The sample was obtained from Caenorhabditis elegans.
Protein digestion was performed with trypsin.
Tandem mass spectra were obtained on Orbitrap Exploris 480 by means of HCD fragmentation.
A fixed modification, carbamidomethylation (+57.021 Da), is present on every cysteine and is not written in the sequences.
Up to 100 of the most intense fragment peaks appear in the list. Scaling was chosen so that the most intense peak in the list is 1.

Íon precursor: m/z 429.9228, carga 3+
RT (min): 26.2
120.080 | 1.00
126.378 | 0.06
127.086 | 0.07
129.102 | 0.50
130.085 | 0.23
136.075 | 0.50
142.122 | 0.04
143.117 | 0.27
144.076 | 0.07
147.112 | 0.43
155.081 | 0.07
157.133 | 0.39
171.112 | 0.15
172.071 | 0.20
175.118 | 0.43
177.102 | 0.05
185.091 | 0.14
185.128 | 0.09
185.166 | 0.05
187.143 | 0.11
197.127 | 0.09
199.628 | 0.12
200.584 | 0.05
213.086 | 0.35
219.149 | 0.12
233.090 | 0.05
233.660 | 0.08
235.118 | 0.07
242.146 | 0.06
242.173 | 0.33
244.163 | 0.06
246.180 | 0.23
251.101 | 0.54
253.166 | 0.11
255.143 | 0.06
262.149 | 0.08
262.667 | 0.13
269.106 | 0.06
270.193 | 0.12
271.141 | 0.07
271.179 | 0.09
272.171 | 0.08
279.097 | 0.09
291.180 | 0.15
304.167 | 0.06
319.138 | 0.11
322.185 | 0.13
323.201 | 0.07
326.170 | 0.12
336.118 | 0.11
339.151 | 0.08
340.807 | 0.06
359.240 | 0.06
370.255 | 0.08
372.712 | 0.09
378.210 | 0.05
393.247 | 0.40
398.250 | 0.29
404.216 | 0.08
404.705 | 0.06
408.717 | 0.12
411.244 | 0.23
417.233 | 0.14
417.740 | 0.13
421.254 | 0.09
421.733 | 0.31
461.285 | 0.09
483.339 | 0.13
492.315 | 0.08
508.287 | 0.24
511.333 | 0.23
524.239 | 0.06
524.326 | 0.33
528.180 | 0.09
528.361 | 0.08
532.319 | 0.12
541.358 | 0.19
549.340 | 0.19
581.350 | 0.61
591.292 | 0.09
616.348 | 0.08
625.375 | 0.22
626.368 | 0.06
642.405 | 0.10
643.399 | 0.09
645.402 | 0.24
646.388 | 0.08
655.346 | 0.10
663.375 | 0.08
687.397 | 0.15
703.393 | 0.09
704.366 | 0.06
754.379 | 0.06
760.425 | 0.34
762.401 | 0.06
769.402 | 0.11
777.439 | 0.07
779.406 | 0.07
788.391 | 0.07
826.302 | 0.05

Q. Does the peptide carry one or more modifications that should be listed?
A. Modifications to report: none.

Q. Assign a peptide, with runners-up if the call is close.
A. LRQINNGVFVK
Match confidence: almost certain

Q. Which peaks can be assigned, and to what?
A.
147.112  y1 +K
246.180  y2 +V
393.247  y3 +F
197.127  y3++
492.315  y4 +V
549.340  y5 +G
663.375  y6 +N
270.193  b2 +LR
398.250  b3 +Q
199.628  b3++
511.333  b4 +I
625.375  b5 +N
129.102  y1-H2O
130.085  y1-NH3
253.166  b2-NH3
127.086  b2-NH3++
779.406  b7-NH3
370.255  a3
483.339  a4
271.141  internal-NGV
304.167  internal-GVF
120.080  immonium F

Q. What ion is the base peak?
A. m/z 120.080 = immonium F; the immonium ion of phenylalanine.

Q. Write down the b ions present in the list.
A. b2, b3, b4 and b5.

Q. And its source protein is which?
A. Large ribosomal subunit protein uL30 (rpl-7, O01802), residues 110 to 120.

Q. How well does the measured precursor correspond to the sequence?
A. The expected m/z is 429.9226, making the error +0.5 ppm.